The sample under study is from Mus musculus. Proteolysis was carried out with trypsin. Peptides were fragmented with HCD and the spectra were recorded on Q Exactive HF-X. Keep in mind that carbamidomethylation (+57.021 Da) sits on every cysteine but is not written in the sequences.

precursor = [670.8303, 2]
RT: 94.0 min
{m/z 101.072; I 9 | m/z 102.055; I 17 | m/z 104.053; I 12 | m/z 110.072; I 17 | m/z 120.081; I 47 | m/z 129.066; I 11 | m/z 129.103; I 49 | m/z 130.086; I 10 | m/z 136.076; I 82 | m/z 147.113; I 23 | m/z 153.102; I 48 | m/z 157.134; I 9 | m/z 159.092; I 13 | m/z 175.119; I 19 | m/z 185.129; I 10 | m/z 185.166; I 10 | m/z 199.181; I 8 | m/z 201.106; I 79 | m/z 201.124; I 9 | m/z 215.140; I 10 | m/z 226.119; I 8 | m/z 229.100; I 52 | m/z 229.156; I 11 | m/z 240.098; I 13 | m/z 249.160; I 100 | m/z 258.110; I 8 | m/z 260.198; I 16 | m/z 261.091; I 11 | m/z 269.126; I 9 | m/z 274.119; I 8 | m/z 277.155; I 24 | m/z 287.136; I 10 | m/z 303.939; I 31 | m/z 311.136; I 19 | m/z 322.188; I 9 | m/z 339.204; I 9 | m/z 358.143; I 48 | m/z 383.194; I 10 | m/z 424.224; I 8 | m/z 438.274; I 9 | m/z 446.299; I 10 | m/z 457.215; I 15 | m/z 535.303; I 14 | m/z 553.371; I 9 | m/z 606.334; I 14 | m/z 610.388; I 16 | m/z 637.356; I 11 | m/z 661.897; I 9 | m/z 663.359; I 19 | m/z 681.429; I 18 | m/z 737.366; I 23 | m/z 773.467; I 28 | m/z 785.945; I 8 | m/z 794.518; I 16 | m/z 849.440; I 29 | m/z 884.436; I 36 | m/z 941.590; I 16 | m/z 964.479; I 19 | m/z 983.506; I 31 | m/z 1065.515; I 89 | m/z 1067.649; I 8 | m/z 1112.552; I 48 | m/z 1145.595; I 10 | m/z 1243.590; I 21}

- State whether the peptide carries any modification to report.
  No modifications to list.

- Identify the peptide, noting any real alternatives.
  1. PMEVFMCSVLK - fairly high, 90%

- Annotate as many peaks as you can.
  immonium E = 102.06, immonium M = 104.05, immonium F = 120.08, y1-18 = 129.10, y1-17 = 130.09, y1 = 147.11, a2 = 201.11, b2 = 229.10, y2 = 260.20, b3 = 358.14, y4 = 446.30, b4 = 457.22, y5 = 606.33, y6 = 737.37, y7 = 884.44, y8 = 983.51, y9 = 1112.55, y10 = 1243.59

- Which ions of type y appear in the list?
  y1, y2, y4, y5, y6, y7, y8, y9 and y10.

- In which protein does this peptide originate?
  Small COPII coat GTPase SAR1A (Sar1a, P36536), residues 172 to 182.